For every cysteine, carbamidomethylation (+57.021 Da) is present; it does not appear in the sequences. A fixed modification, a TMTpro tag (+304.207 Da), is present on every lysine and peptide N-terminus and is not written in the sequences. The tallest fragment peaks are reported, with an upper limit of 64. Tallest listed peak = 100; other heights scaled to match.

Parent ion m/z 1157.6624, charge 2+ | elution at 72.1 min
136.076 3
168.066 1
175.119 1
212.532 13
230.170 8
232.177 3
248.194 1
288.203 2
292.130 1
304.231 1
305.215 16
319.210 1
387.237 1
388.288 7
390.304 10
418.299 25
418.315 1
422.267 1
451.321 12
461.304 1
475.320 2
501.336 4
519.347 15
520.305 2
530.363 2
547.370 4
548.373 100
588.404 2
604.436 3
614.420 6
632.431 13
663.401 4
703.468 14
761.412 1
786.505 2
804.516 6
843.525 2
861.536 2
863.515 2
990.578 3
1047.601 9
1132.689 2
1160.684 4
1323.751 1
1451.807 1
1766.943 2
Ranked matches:
1. ITLATGEGLYQSIDPK (prob. 99%)
PTMs: only the fixed ones; Matched intensity: 83%; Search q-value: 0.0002; Protein: Rieske domain-containing protein (Rfesd, A6I4F6); Measured neutral mass: 2313.310 Da; Residues whose order the peaks leave open: S12-I13
What each peak is: {"y2": 548.373, "b1": 418.299, "intact tag": 305.215, "b2": 519.347, "b4": 703.468, "b3": 632.431, "y1": 451.321, "a1": 390.304, "b8": 1047.601, "b5": 804.516, "b3-H2O": 614.420, "b2-H2O": 501.336, "y3": 663.401, "b9": 1160.684, "b7": 990.578, "imm. Y": 136.076, "a3": 604.436, "b6": 861.536, "b14": 1766.943, "a9": 1132.689, "b6-H2O": 843.525, "y5": 863.515, "b5-H2O": 786.505, "y2-H2O": 530.363, "YQ internal": 292.130, "b10": 1323.751, "b11": 1451.807}

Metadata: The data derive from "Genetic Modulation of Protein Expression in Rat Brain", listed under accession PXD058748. The sample was sourced from Rattus norvegicus. The sample: material: whole brain. Digestion of the proteins employed trypsin. Instrument and fragmentation method: Orbitrap Fusion, HCD.